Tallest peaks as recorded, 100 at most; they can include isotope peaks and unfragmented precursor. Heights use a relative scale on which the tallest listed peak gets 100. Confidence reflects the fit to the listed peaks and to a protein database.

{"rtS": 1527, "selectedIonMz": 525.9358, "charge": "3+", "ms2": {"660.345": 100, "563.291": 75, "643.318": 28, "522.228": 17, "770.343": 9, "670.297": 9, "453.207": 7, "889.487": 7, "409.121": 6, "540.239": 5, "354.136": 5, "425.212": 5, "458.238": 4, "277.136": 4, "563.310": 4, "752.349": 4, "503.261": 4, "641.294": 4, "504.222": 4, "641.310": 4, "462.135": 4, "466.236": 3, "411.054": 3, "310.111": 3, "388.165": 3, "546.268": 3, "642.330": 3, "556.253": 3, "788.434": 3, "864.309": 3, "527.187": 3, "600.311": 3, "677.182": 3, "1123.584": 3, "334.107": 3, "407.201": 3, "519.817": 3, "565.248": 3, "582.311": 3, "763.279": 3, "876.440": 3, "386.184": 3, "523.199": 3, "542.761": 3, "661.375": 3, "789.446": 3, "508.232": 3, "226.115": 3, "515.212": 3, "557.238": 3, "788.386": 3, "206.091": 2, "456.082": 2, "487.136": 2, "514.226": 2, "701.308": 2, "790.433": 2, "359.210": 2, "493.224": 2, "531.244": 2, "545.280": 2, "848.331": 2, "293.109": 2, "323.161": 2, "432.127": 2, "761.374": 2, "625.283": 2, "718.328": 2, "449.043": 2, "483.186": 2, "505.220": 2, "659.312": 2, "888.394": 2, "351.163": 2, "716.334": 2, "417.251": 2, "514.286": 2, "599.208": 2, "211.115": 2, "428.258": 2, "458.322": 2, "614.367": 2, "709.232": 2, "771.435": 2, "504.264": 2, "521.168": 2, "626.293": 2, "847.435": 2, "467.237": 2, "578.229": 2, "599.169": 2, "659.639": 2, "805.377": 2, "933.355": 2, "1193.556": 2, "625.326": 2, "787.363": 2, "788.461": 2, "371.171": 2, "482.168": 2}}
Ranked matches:
1. HTDVSFTKPPQYR - high
Elemental formula: C71H106N20O21; Error: +0.9 ppm; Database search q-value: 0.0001; Residues the ladder does not order: H1-D3, Q11-R13
Marked peaks: 211.115 a2, 354.136 b3, 425.212 a4, 453.207 b4, 466.236 y3, 467.237 y3 M+1, 522.228 b5-H2O, 540.239 b5, 545.280 y4-H2O, 546.268 y4-NH3, 563.291 y4, 643.318 y5-NH3, 660.345 y5, 770.343 b7-H2O, 788.434 y6, 889.487 y7, 1123.584 y9

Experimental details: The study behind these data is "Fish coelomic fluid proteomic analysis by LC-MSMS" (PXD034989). Enzyme: trypsin. Data acquired on timsTOF Pro.